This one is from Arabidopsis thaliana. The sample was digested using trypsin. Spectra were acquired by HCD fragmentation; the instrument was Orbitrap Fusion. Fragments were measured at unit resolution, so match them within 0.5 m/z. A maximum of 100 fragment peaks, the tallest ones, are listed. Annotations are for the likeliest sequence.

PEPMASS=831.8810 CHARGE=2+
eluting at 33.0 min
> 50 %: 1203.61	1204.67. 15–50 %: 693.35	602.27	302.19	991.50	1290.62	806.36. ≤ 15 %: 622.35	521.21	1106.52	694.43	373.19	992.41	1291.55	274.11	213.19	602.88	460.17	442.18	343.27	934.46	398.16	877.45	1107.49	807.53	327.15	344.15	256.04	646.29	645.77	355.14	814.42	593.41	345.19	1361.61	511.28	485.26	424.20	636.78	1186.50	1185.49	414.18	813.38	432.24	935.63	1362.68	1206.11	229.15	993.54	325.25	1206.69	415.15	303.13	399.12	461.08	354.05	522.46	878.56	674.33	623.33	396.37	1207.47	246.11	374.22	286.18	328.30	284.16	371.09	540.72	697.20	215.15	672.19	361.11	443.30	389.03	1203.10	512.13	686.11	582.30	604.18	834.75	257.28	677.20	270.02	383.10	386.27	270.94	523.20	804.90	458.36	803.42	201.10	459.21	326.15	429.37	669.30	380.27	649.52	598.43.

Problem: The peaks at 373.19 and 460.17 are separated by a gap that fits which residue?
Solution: They sit 86.98 apart, and that matches serine (S) (residue mass 87.03).

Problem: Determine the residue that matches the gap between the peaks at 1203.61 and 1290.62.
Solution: The residue mass of serine (S) is 87.03, which matches the gap of 87.01.

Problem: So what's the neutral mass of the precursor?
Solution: Mass (neutral) 1661.747 Da, computed as (m/z − 1.00728) × 2.

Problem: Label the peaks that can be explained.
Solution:
| m/z | ion |
|---|---|
| 521.21 | y5 |
| 622.35 | y6 |
| 693.35 | y7 |
| 806.36 | y8 |
| 877.45 | y9 |
| 934.46 | y10 |
| 991.50 | y11 |
| 1106.52 | y12 |
| 1203.61 | y13 |
| 602.27 | y13^2+ |
| 1290.62 | y14 |
| 1361.61 | y15 |
| 302.19 | b3 |
| 373.19 | b4 |
| 460.17 | b5 |
| 1185.49 | y13-H2O |
| 1186.50 | y13-NH3 |
| 284.16 | b3-H2O |
| 355.14 | b4-H2O |
| 442.18 | b5-H2O |
| 274.11 | a3 |
| 432.24 | a5 |
| 374.22 | b4 iso1 |
| 443.30 | b5-H2O iso1 |
| 461.08 | b5 iso1 |
| 623.33 | y6 iso1 |
| 694.43 | y7 iso1 |
| 807.53 | y8 iso1 |
| 878.56 | y9 iso1 |
| 935.63 | y10 iso1 |
| 992.41 | y11 iso1 |
| 1107.49 | y12 iso1 |
| 1204.67 | y13 iso1 |
| 1291.55 | y14 iso1 |
| 1362.68 | y15 iso1 |

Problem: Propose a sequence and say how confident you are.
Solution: SVDASPDGGAIATGSSDR
Estimated confidence: very high, 99%

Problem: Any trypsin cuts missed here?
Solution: Zero missed sites.

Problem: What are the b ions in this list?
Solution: b3, b4 and b5.